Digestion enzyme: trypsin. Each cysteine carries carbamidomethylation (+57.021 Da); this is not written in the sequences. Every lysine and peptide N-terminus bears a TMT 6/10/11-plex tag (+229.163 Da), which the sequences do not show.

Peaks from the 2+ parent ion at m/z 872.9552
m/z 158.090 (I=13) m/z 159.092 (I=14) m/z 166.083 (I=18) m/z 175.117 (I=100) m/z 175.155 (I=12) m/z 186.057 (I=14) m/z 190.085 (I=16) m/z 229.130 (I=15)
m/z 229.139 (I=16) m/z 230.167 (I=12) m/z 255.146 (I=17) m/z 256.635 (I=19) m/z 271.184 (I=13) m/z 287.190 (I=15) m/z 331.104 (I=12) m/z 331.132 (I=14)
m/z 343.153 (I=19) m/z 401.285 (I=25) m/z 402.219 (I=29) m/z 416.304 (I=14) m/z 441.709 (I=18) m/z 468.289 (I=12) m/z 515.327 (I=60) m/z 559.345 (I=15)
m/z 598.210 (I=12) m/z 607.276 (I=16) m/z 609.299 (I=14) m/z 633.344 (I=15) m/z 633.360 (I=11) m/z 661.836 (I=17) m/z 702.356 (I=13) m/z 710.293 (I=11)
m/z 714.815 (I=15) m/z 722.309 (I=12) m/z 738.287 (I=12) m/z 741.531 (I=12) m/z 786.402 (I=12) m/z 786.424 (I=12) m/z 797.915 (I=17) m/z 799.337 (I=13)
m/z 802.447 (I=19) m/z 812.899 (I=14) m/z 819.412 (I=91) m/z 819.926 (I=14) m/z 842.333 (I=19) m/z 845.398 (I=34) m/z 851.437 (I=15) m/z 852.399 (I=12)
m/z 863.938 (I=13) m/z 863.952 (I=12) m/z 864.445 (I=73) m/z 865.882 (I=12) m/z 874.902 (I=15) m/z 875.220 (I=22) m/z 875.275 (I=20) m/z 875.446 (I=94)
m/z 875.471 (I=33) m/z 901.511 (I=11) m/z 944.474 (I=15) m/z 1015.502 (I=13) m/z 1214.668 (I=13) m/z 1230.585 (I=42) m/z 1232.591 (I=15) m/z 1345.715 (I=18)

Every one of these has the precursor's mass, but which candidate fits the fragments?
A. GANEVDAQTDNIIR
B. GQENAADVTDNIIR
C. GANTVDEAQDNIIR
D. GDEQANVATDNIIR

Answer: D

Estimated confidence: 0.99
Peak labels:
158.09 y1-NH3
175.12 y1
287.19 b1
401.29 y3
402.22 b2
515.33 y4
802.45 y7
863.95 precursor-H2O 2+
864.45 precursor-NH3 2+
901.51 y8
1214.67 y11
1230.59 b10